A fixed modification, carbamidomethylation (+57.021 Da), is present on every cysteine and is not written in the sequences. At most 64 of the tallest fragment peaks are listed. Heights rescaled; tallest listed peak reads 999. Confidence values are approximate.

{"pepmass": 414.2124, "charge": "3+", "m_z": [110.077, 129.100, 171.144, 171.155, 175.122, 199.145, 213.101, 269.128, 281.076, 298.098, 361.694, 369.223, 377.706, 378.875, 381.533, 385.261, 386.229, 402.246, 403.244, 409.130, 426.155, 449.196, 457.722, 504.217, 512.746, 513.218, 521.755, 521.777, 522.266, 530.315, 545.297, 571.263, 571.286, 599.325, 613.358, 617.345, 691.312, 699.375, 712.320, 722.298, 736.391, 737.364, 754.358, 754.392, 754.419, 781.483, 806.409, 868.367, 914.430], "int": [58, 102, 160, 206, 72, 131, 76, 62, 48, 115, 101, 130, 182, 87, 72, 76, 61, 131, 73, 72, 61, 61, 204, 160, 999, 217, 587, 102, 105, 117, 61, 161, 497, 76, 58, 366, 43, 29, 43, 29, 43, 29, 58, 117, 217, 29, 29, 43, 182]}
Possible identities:
1) VVQCHSQGGLR	99%
Modified residues: only the fixed ones | Elemental formula: C50H85N19O16S | Monoisotopic mass: 1239.6142 Da | Error: +0.9 ppm | Protein: Exonuclease 3'-5' domain-containing protein 2 (EXD2, Q9NVH0) | Position in protein: 563-573 | Taxon: Homo sapiens
Peak labels: 175.122 y1, 402.246 y4, 530.315 y5, 617.345 y6, 754.392 y7, 377.706 y7^2, 914.430 y8, 457.722 y8^2, 521.755 y9^2, 571.286 y10^2, 199.145 b2, 599.325 y6-H2O, 736.391 y7-H2O, 737.364 y7-NH3, 449.196 y8-NH3^2, 512.746 y9-H2O^2, 298.098 CH internal

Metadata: Organism: Homo sapiens. Deep single-shot proteome profiling of a human induced pluripotent stem cell line using a two-meter monolithic silica C18 capillary column without prefractionation. There are no experimental groups; runs appear to be repeated analyses of three samples. Experimental condition: strain: 585A1 induced pluripotent stem cell line; material: cells. Proteolysis was carried out with trypsin. Acquired on TripleTOF 5600.